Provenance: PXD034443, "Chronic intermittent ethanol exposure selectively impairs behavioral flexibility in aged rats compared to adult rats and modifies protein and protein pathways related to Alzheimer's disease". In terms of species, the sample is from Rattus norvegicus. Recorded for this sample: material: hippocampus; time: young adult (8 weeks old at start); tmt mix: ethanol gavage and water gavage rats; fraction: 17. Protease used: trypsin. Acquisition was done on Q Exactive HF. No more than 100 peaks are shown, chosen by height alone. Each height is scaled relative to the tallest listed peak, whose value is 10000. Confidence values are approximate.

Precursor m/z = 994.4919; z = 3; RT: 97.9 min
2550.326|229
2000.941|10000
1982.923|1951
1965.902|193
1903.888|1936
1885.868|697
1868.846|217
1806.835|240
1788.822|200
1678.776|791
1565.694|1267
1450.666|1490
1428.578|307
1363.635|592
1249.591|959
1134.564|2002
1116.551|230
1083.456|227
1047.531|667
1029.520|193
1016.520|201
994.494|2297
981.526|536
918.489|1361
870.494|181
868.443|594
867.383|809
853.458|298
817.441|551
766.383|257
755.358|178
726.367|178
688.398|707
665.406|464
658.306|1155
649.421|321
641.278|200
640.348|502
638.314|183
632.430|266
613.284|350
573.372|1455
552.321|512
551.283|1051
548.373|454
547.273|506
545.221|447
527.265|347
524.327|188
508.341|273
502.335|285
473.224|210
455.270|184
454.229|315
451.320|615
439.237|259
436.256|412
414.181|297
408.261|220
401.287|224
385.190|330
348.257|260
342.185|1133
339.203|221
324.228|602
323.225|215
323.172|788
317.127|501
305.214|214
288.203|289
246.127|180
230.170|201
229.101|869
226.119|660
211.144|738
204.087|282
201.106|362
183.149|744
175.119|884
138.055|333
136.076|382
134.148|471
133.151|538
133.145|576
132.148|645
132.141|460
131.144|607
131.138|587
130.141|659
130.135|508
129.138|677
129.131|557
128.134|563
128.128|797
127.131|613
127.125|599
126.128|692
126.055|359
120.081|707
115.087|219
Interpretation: MGQPMLPILPPQLDSNDSETEDATLLR [99%]
Mods: none
Precursor mass error: +0.6 ppm
Matched intensity: 83%
Protein match: peptidylprolyl isomerase (Fkbp15, A0A8I6A7U0)
Residues: 371-397
Protein's organism: Rattus norvegicus
Observed mass: 2980.454 Da
Order not shown by the fragments: M1-Q3
Assignments: 2000.941: y18 | 994.494: precursor+++ | 1134.564: y10 | 1982.923: y18-H2O | 1903.888: y17 | 1450.666: y13 | 573.372: y5 | 918.489: y8 | 1565.694: y14 | 658.306: b6 | 342.185: int(PML) | 551.283: int(PPQLD) | 1249.591: y11 | 175.119: y1 | 229.101: int(PM) | 128.128: tag reporter | 1678.776: y15 | 323.172: int(PPQ) | 183.149: int(LP-CO) | 211.144: int(LP) | 688.398: y6 | 1885.868: y17-H2O | 126.128: tag reporter | 129.138: tag reporter | 1047.531: y9 | 226.119: int(QP) | 130.141: tag reporter | 132.148: tag reporter | 127.131: tag reporter | 131.144: tag reporter | 324.228: int(LPI) | 127.125: tag reporter | 868.443: b8 | 1363.635: y12 | 131.138: tag reporter | 133.145: tag reporter | 128.134: tag reporter | 129.131: tag reporter | 817.441: y7 | 133.151: tag reporter | 981.526: b9 | 552.321: int(PMLPI) | 130.135: tag reporter | 317.127: b3 | 134.148: tag reporter | 665.406: int(PMLPIL) | 132.141: tag reporter | 545.221: b5 | 436.256: int(LPPQ) | 201.106: int(PM-CO) | 454.229: int(PQLD) | 414.181: b4 | 288.203: y2 | 502.335: y4 | 439.237: int(PMLP) | 1806.835: y16 | 1116.551: y10-H2O | 401.287: y3 | 339.203: int(PQL) | 641.278: b6-NH3 | 1788.822: y16-H2O | 1029.520: y9-H2O | 455.270: int(MLPI) | 638.314: int(PPQLDS) | 755.358: b7